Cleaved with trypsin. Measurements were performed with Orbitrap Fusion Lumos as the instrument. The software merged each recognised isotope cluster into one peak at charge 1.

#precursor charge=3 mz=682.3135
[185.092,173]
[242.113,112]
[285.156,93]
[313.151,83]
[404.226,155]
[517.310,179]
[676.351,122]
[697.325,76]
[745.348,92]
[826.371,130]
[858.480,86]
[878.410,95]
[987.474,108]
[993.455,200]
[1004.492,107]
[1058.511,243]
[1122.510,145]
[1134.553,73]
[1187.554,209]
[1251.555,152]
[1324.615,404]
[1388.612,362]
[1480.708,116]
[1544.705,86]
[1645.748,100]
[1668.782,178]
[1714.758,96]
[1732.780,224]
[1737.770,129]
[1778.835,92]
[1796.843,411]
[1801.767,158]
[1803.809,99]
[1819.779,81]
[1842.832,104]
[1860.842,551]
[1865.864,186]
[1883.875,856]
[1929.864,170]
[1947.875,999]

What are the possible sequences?
PSGASTGVHEALEM[Oxidation]RDEDK
Estimated confidence: firm
Other contenders: none in contention

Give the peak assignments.
y9+ at 1122.51, y10+ at 1251.56, y11+ at 1388.61, y13+ at 1544.71, y14+ at 1645.75, y15+ at 1732.78, y16+ at 1803.81, y17+ at 1860.84, y18+ at 1947.88, b2+ at 185.09, b3+ at 242.11, b4+ at 313.15, y6-CH4SO+ at 745.35, y8-CH4SO+ at 987.47, y9-CH4SO+ at 1058.51, y10-CH4SO+ at 1187.55, y11-CH4SO+ at 1324.62, y13-CH4SO+ at 1480.71, y15-CH4SO+ at 1668.78, y15-H2O+ at 1714.76, y17-CH4SO+ at 1796.84, y17-H2O+ at 1842.83, y18-CH4SO+ at 1883.88, y18-H2O+ at 1929.86, a4+ at 285.16

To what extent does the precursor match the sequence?
Calc. m/z 682.3129, error +0.9 ppm.

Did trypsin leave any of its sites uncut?
missed=1; after R15.

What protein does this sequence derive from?
Enolase 2 (ENO2, P00925), residues 36 to 54.